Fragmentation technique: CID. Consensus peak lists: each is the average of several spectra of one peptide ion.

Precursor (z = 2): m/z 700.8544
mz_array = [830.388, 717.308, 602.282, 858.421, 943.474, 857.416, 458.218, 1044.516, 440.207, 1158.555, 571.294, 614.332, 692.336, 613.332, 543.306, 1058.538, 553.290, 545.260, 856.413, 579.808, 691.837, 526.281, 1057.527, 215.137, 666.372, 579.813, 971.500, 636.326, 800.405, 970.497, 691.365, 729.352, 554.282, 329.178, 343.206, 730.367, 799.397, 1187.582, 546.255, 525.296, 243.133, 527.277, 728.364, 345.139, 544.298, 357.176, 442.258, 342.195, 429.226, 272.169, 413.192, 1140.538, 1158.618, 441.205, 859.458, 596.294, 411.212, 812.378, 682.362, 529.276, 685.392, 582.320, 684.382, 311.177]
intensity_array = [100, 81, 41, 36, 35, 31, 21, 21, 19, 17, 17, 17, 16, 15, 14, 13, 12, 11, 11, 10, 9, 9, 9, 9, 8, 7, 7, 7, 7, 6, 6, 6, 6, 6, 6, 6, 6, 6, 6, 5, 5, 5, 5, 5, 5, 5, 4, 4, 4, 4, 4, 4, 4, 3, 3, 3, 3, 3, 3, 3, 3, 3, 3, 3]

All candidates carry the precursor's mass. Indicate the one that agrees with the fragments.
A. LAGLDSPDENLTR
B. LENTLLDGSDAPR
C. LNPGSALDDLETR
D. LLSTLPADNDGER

Candidate B. Matched b and y ions: 0 for A, 16 for B, 0 for C and 0 for D.

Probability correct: 99%
Peaks accounted for:
a2+: 215.137
b2+: 243.133
y2+: 272.169
a3+: 329.178
int LLD: 342.195
y3+: 343.206
int ENT: 345.139
b3+: 357.176
b4-H2O+: 440.207
b4-NH3+: 441.205
int NTLL: 442.258
b4+: 458.218
a5+: 543.306
y5+: 545.260
y5+ M+1: 546.255
b5-H2O+: 553.290
b5-NH3+: 554.282
b5+: 571.294
y6+: 602.282
b6-H2O+: 666.372
b6+: 684.382
precursor-H2O++: 691.837
precursor-NH3++: 692.336
y7+: 717.308
b7+: 799.397
y8-H2O+: 812.378
y8+: 830.388
b8+: 856.413
b9+: 943.474
y10+: 1044.516
y11-H2O+: 1140.538
y11+: 1158.555